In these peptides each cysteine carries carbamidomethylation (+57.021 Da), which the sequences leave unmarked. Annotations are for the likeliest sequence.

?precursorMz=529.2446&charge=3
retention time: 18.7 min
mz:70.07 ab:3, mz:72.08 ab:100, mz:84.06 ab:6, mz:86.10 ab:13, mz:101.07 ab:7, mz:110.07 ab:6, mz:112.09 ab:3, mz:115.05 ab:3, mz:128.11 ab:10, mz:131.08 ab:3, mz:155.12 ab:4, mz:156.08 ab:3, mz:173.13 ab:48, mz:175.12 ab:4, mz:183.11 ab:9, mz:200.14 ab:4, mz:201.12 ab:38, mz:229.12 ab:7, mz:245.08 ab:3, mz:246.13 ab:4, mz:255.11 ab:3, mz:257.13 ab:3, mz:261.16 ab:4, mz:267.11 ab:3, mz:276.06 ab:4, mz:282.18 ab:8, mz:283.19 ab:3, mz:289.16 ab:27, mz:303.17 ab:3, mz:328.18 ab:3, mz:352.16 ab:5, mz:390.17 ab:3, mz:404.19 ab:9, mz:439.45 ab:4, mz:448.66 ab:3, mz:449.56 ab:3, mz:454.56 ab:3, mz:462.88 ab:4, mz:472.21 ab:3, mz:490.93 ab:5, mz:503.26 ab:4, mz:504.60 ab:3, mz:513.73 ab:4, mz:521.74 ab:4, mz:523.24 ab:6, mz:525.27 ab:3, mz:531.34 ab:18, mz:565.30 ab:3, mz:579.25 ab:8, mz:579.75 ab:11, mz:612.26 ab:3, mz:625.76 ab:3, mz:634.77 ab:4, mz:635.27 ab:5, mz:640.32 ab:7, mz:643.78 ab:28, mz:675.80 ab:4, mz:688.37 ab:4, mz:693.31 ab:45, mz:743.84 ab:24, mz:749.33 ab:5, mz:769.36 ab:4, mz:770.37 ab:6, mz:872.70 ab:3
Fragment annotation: {"y1": 175.12, "y2": 289.16, "y3": 404.19, "y4": 503.26, "y5": 640.32, "y6": 769.36, "y8^2": 521.74, "y9^2": 579.25, "y10^2": 643.78, "y11^2": 693.31, "y12^2": 743.84, "b2": 201.12, "y10-H2O^2": 634.77, "y10-NH3^2": 635.27, "b2-H2O": 183.11, "b3-H2O": 282.18, "a2": 173.13, "precursor-H2O^3": 523.24, "int. VE": 229.12, "int. ED": 245.08, "int. EH": 267.11, "int. DC": 276.06, "int. HVD": 352.16, "Imm-V": 72.08, "Imm-L/I": 86.10, "Imm-H": 110.07, "Imm-R-NH3": 112.09, "y9^2 M+1": 579.75}
Candidate peptides:
* VTVEDCLEHVDNR (almost certain)
Molecular formula: C64H104N20O25S
Theoretical neutral mass: 1584.7202 Da
Mass error: -5.2 ppm
Explained intensity: 74%
Cleavages seen: 11 of 12
Protein match: DNA-directed RNA polymerase subunit omega (rpoZ, A0A7L9GJV2)
Protein positions: 4-16
Species: Pseudomonas taiwanensis
Order not shown by the fragments: C6-L7

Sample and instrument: Origin (species): Pseudomonas taiwanensis. Conditions of this sample: strain: VLB120; material: cells. Proteins were digested with trypsin. Which instrument? 6550 iFunnel Q-TOF LC/MS.